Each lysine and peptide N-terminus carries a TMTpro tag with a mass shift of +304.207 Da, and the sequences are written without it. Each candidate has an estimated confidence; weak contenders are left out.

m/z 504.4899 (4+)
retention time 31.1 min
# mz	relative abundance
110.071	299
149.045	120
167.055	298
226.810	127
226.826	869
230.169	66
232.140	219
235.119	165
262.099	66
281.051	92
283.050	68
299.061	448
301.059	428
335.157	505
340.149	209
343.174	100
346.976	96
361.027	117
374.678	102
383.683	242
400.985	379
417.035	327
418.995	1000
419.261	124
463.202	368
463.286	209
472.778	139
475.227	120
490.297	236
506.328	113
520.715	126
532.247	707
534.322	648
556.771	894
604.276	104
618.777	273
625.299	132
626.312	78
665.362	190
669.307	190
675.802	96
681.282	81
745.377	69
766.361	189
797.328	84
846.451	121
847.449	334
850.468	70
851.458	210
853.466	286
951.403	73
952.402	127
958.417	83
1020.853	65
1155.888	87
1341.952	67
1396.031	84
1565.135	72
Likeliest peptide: GTAMNPVDHPHGGGEGR + a sodium ion in place of a proton (+21.982 Da) (site open)
Confidence: 0.90
Measured neutral mass: 2013.930 Da
Peaks accounted for: imm. H (110.07) | y2 (232.14) | y7 2+ (335.16) | y3-H2O (343.17) | y8-H2O 2+ (374.68) | y8 2+ (383.68) | b2 (463.29) | y5 (475.23) | a3 (506.33) | y10 2+ (520.72) | y6 (532.25) | b3 (534.32) | y12 2+ (618.78) | b9 2+ (625.30) | b4 (665.36) | y7 (669.31) | y13 2+ (675.80) | y8 (766.36)

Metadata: Enzymatic digestion was performed using trypsin. The mass spectrometer was Orbitrap Fusion Lumos.